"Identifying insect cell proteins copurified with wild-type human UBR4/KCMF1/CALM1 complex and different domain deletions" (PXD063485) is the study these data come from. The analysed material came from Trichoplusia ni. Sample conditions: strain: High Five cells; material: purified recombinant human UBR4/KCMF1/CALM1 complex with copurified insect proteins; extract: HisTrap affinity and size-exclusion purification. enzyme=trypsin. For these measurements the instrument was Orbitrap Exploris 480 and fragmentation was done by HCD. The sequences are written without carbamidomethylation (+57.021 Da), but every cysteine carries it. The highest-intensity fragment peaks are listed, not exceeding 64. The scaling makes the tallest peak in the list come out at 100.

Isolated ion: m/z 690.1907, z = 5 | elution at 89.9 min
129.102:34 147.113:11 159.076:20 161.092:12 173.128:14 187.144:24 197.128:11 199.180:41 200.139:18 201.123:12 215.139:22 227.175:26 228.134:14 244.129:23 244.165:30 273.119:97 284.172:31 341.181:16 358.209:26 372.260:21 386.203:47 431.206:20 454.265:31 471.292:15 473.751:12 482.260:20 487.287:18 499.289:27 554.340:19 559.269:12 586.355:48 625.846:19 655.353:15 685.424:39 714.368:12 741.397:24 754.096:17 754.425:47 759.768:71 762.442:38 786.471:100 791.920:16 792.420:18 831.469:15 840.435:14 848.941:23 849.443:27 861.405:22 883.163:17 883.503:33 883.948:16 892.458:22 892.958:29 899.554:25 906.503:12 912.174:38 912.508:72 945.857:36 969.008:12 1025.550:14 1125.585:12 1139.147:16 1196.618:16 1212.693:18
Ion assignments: y7 786.471, b3 273.119, y26^3+ iso1 912.508, y21^3+ 759.768, y5 586.355, b4 386.203, int. LL-CO 199.180, y6 685.424, y14^2+ 762.442, y26^3+ 912.174, y27^3+ 945.857, y1-H2O 129.102, y25^3+ iso1 883.503, y2 244.165, b5 499.289, int. LL 227.175, a4 358.209, y8 899.554, int. LT-CO 187.144, int. DK 244.129, int. LT 215.139, y3 372.260, b2 159.076, b5-NH3 482.260, y11 1212.693, int. NL-CO 200.139, y4 487.287, y25^3+ 883.163, y21^2+ 1139.147, int. DKP 341.181, a5 471.292, int. NL 228.134, int. TV-CO 173.128, int. TV 201.123, y1 147.113, int. LT-H2O 197.128
Candidate: TGNLLLTSGVVDPRTGKVDPTLGQQITVVDKPK
Reliability: near certain
Close rivals: nothing close
Modified residues: none; Chemical formula: C151H260N42O49; Matched intensity: 68%; Bond coverage: 18 of 32; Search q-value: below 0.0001; Protein: Protein 4.1 homolog isoform X1 (LOC113494423, A0A7E5VJS5); Position in protein: 1180-1212; Order not fixed by the main ion series: T1-G2, G9-D12, P13-D19, P20-L22, G23-Q25